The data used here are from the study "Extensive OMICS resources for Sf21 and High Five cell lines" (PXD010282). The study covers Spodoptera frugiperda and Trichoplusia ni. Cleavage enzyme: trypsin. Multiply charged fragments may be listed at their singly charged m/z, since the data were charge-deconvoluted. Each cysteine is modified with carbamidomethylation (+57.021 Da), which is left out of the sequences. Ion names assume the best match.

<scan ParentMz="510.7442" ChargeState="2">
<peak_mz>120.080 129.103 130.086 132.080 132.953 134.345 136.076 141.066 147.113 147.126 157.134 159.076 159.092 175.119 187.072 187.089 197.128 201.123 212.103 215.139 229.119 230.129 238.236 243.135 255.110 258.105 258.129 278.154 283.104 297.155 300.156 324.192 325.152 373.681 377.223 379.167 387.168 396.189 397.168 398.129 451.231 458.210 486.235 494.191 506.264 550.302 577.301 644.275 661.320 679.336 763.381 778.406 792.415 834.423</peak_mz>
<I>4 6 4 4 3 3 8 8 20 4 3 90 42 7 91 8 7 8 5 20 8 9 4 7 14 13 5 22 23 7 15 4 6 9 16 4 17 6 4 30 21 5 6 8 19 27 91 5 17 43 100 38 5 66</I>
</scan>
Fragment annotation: 129.103 [y1-H2O] | 130.086 [y1-NH3] | 147.113 [y1] | 159.076 [a2] | 159.092 [Imm-W] | 187.072 [b2] | 201.123 [int EV-CO] | 229.119 [int EV] | 258.105 [b3] | 278.154 [y2] | 300.156 [int AEV] | 373.681 [y6-NH3++] | 377.223 [y3] | 387.168 [int WAE] | 486.235 [int WAEV] | 506.264 [y4] | 577.301 [y5] | 763.381 [y6] | 834.423 [y7]
Possible peptides:
1. DAAWAEVMK (high)
Chemical formula: C45H69N11O14S | Calculated monoisotopic mass: 1019.4746 Da | Share of listed intensity explained: 63% | Cleavages seen: 7 of 8 | Measured neutral mass: 1019.474 Da | Residues the ladder does not order: D1-A2